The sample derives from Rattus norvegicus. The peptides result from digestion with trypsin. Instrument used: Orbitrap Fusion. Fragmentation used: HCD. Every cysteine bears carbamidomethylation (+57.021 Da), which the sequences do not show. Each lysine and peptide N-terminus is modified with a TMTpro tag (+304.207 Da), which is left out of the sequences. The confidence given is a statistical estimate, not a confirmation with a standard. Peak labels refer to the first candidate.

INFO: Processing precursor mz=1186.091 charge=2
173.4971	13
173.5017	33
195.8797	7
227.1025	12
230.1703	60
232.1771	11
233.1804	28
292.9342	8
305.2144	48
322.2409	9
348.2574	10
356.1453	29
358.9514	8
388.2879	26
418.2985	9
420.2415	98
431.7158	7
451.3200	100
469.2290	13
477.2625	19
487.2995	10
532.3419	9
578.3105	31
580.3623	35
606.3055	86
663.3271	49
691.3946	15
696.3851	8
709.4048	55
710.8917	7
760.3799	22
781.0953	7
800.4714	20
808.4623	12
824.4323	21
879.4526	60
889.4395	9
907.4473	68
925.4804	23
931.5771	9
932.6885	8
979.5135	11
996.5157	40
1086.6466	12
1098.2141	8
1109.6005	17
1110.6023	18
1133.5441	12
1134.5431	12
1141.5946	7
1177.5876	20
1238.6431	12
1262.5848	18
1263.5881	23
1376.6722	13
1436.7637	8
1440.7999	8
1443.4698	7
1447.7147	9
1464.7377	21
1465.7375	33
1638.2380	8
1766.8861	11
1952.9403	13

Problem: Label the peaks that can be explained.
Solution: 227.1025 [internal-PE]; 305.2144 [tag ion]; 356.1453 [internal-PEE]; 420.2415 [b1]; 451.3200 [y1]; 469.2290 [internal-PEEI]; 477.2625 [b2]; 578.3105 [a3]; 580.3623 [y2]; 606.3055 [b3]; 663.3271 [b4]; 691.3946 [y3-H2O]; 709.4048 [y3]; 760.3799 [b5]; 824.4323 [y4]; 879.4526 [a6]; 889.4395 [b6-H2O]; 907.4473 [b6]; 925.4804 [y5]; 996.5157 [y6]; 1109.6005 [y7]; 1110.6023 [y7 isotope]; 1133.5441 [b8]; 1134.5431 [b8 isotope]; 1177.5876 [precursor-NH3++]; 1238.6431 [y8]; 1262.5848 [b9]; 1263.5881 [b9 isotope]; 1447.7147 [y10-NH3]; 1464.7377 [y10]; 1465.7375 [y10 isotope]

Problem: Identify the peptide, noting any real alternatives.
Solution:
1. DGEGPFPEEIATDEEK [99%]

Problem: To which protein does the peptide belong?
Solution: RCG51505, isoform CRA_a (Palm3, A6IYB5), residues 450 to 465 (shared; other genes: 1).

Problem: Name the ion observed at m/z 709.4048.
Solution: m/z 709.4048 = y3; the last 3 residues (EEK), charge 1+.

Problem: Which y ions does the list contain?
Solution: y1, y2, y3, y4, y5, y6, y7, y8 and y10.